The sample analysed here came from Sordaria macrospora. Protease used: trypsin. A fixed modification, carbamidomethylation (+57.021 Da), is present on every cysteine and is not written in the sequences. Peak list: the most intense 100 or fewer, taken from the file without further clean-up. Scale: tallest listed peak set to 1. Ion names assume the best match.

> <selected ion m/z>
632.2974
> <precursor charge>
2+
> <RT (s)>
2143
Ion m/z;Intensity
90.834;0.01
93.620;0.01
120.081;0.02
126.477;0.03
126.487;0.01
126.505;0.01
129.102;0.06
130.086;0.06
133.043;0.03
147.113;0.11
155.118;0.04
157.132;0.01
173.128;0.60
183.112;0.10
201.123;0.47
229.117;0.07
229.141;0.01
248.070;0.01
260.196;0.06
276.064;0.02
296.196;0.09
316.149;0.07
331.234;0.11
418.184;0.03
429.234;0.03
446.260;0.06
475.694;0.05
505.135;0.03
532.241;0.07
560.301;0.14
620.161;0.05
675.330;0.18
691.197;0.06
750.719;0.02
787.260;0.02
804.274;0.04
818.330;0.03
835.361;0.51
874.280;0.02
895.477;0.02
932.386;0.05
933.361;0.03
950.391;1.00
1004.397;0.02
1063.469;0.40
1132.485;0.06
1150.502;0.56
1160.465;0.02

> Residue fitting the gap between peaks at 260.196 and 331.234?
Gap 71.038: alanine (A), residue mass 71.037.

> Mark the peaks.
y1 at 147.113, y2 at 260.196, y3 at 331.234, y4 at 446.260, y5 at 560.301, y6 at 675.330, y7 at 835.361, y7^2 at 418.184, y8 at 950.391, y8^2 at 475.694, y9 at 1063.469, y9^2 at 532.241, y10 at 1150.502, b2 at 201.123, b4 at 429.234, b7 at 818.330, b8 at 933.361, b9 at 1004.397, y1-H2O at 129.102, y1-NH3 at 130.086, y8-H2O at 932.386, y10-H2O at 1132.485, b2-H2O at 183.112, b3-H2O at 296.196, a2 at 173.128, internal LD at 229.117, internal DC-CO at 248.070, internal DC at 276.064, internal SLD at 316.149, internal DCDN at 505.135, C(cam) immonium at 133.043

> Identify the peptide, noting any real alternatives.
1. ISLDCDNDALK (99%)

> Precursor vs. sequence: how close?
The calculated value is m/z 632.2979, and the resulting error is -0.8 ppm.

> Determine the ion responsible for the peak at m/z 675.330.
m/z 675.330 is labelled y6, which refers to the last 6 residues (DNDALK), charge 1+.